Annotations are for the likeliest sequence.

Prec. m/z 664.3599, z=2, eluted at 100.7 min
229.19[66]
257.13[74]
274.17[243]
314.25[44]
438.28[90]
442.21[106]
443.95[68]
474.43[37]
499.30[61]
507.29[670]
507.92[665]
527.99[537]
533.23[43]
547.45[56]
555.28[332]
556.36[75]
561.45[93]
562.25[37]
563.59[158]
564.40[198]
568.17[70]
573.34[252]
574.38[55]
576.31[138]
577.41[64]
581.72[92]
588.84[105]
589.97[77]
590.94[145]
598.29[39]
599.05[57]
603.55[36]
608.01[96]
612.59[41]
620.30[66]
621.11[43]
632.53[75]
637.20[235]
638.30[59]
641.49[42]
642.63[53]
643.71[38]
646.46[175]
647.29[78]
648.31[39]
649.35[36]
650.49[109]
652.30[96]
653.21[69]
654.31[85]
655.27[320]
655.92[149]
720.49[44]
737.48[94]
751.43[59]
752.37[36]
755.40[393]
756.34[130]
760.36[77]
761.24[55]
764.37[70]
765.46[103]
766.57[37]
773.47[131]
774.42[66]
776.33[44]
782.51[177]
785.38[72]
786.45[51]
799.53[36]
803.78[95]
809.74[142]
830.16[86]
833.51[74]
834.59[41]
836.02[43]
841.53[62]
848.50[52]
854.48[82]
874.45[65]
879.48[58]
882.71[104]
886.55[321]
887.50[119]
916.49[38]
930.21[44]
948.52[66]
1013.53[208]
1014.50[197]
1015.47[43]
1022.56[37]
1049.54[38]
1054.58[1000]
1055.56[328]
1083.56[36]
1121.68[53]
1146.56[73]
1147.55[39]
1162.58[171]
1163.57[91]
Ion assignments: 886.55 (y8), 1054.58 (y10 +PA), 527.99 (y10(2+)), 608.01 (y11(2+) +C[+57.0215]), 274.17 (b2 +LC[+57.0215]), 442.21 (b4 +PA), 652.30 (b6 +PI), 765.46 (b7 +L), 1022.56 (b9 +KE), 1121.68 (b10 +V), 561.45 (b10(2+)), 737.48 (a7), 655.27 (precursor-H2O(2+)), 766.57 (b7 13C), 887.50 (y8 13C), 1055.56 (y10 13C)
Likeliest peptide: LC[+57.0215]PAPILKEVGM (likely); alternatively LC[+57.0215]PAIPLKEVGM (unlikely)
The order of two neighbouring residues is in doubt.

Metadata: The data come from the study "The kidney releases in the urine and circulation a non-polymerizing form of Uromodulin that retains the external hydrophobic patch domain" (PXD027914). The sample originates from Homo sapiens. Sample details: method: Orbitrap Fusion Lumos, chymotrypsin digest, CID. The digestion used chymotrypsin. Fragmentation by CID. Expect fragment mass errors of up to 0.5 m/z.